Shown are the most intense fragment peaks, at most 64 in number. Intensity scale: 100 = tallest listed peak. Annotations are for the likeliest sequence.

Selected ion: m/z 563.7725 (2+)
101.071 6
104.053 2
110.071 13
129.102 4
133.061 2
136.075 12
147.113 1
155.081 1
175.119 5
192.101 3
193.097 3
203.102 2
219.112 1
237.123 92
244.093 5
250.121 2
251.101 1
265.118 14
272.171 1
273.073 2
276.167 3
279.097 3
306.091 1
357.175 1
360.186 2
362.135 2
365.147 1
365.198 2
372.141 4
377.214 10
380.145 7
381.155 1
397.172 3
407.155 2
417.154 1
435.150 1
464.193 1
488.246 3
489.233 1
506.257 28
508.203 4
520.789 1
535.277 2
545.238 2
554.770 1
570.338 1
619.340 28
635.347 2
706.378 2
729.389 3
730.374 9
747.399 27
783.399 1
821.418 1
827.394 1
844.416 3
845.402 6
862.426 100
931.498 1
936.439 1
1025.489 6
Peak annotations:
- y1 +R, 175.119
- y2 +T, 276.167
- y3 +T, 377.214
- y4 +E, 506.257
- y5 +I, 619.340
- y6 +Q, 747.399
- y7 +D, 862.426
- y8 +Y, 1025.489
- b2 +TY, 265.118
- b3 +D, 380.145
- b4 +Q, 508.203
- y3-NH3, 360.186
- y4-H2O, 488.246
- y4-NH3, 489.233
- y6-H2O, 729.389
- y6-NH3, 730.374
- y6-H2O²⁺, 365.198
- y7-H2O, 844.416
- y7-NH3, 845.402
- b3-H2O, 362.135
- a2, 237.123
- precursor-H2O²⁺, 554.770
- int. TT, 203.102
- int. DQ, 244.093
- int. YD-CO, 251.101
- int. YD, 279.097
- int. DQI, 357.175
- int. YDQ, 407.155
- immonium Q, 101.071
- immonium Y, 136.075
Best candidate: TYDQIETTR, probability 99%
Modified residues: none
Chemical formula: C47H75N13O19
Precursor error: +0.2 ppm
Explained intensity: 86%
Cleavages seen: 8 of 8

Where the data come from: Biological source: Akkermansia muciniphila ATCC BAA-835. Sample details: strain: MucT (ATCC BAA-835); material: cells; medium: basal medium; treatment: vehicle control; time: 21 h. The digesting enzyme was trypsin. The peptide ions were fragmented by HCD; the mass spectrometer was Orbitrap Exploris 480.